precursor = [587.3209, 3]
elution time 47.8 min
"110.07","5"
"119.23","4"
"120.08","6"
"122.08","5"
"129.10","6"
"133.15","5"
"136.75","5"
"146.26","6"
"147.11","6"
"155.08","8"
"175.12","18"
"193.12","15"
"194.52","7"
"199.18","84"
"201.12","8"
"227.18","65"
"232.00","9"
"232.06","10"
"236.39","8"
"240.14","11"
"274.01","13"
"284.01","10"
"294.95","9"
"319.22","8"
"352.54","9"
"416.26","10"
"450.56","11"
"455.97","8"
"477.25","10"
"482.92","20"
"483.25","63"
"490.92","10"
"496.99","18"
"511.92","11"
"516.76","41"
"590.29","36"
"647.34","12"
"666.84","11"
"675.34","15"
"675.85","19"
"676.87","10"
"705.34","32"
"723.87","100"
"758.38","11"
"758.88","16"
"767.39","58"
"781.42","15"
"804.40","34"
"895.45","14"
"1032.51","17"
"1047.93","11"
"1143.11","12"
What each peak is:
* 175.12 = y(1) +R
* 416.26 = y(3) +LQ
* 781.42 = y(6) +NHN
* 895.45 = y(7) +N
* 1032.51 = y(8) +H
* 516.76 = y(8) 2+
* 590.29 = y(9) 2+ +F
* 675.34 = y(11) 2+ +GL
* 723.87 = y(12) 2+ +P
* 482.92 = y(12) 3+
* 767.39 = y(13) 2+ +S
* 227.18 = b(2) +LL
* 666.84 = y(11)-NH3 2+
* 758.38 = y(13)-H2O 2+
* 758.88 = y(13)-NH3 2+
* 199.18 = a(2)
* 155.08 = internal-PG
* 201.12 = internal-LS
* 110.07 = immonium H
* 120.08 = immonium F
* 675.85 = y(11) 2+ 13C
Ranking:
1. LLSPGLFHNNHNLQR | 0.99
Chemical formula: C78H122N26O21
Calculated mass: 1758.9278 Da
Mass error: +7.4 ppm
Intensity explained: 59%
Backbone bonds with an ion: 9 of 14
Protein match: Leucine-rich repeat-containing protein 15 (LRRC15, Q8TF66)
Taxon: Homo sapiens
Order not shown by the fragments: G5-L6, N10-N12, L13-Q14

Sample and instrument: Taxon: Homo sapiens. Spectra were acquired by HCD fragmentation.